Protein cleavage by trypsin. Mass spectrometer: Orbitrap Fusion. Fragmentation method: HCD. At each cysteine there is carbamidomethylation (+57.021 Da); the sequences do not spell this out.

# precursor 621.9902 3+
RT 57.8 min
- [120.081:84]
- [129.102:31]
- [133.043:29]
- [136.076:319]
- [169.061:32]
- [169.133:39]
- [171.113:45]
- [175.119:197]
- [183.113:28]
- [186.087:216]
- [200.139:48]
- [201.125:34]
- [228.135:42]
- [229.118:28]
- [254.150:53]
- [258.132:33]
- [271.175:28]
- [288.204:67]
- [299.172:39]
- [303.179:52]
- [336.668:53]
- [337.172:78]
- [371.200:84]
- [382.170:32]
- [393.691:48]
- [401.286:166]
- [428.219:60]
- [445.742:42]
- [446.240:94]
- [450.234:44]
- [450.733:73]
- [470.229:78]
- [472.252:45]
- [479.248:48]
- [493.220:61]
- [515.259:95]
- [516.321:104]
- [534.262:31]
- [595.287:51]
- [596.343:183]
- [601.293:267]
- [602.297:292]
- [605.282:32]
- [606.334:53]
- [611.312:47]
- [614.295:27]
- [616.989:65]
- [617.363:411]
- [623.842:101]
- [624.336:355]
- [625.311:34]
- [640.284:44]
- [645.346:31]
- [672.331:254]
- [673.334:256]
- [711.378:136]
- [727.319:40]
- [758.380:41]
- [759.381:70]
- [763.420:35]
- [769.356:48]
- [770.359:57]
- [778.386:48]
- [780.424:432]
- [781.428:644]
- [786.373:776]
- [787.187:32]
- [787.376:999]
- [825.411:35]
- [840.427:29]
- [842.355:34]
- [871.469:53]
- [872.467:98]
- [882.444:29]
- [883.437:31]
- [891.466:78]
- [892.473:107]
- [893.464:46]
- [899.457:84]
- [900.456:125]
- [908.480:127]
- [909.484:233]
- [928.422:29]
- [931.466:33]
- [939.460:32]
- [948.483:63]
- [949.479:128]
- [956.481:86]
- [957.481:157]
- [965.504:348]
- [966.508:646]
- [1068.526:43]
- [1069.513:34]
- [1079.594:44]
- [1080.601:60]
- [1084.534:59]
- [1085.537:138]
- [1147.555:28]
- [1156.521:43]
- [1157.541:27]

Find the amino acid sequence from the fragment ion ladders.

Precursor record: m/z 621.9902 | charge 3+ | neutral mass 1862.949 Da.

y series | from C-terminus | start H2O + H+ (19.018):
y1 175.119: +156.101 = R
y2 288.204: +113.085 = L/I
y3 401.286: +113.082 = L/I
y5 617.363: +216.077 = perhaps D + T, or E + S (order unknown)
y6 780.424: +163.061 = Y
y7 908.480: +128.056 = Q
y8 965.504: +57.024 = G
From the final y ion to the full peptide (MH+): 898.45 = a gap of unknown composition

b ladder from the N-terminus, baseline proton = 1.007:
b 371.200: +370.193 = a gap of unknown composition
b 472.252: +101.052 = T
b 601.293: +129.041 = E
b 672.331: +71.038 = A
b 786.373: +114.042 = N
b 899.457: +113.084 = L/I
b 956.481: +57.024 = G
b 1084.534: +128.053 = Q

Reading, N- to C-terminus: [370.193 Da]TEANLGQY[216.077 Da]LLR (unresolved stretches are given as masses). Any L could be I.

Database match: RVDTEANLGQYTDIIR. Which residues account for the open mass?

RVD accounts for the 370.193 gap (calc. 370.196).
TD accounts for the 216.077 gap (calc. 216.075).
Total: 1862.949 Da calculated, 1862.949 Da from the precursor.

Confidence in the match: 99%
Annotated peaks: [(175.119, "y1"), (288.204, "y2"), (401.286, "y3"), (617.363, "y5"), (780.424, "y6"), (908.480, "y7"), (965.504, "y8"), (371.200, "b3"), (472.252, "b4"), (601.293, "b5"), (672.331, "b6"), (336.668, "b6²⁺"), (786.373, "b7"), (393.691, "b7²⁺"), (899.457, "b8"), (450.234, "b8²⁺"), (956.481, "b9"), (1084.534, "b10"), (271.175, "y2-NH3"), (891.466, "y7-NH3"), (445.742, "y7-H2O²⁺"), (948.483, "y8-NH3"), (120.081, "b2-NH3²⁺"), (769.356, "b7-NH3"), (939.460, "b9-NH3"), (470.229, "b9-NH3²⁺"), (534.262, "b10-NH3²⁺"), (758.380, "a7"), (299.172, "int. ANL"), (136.076, "Imm-Y")]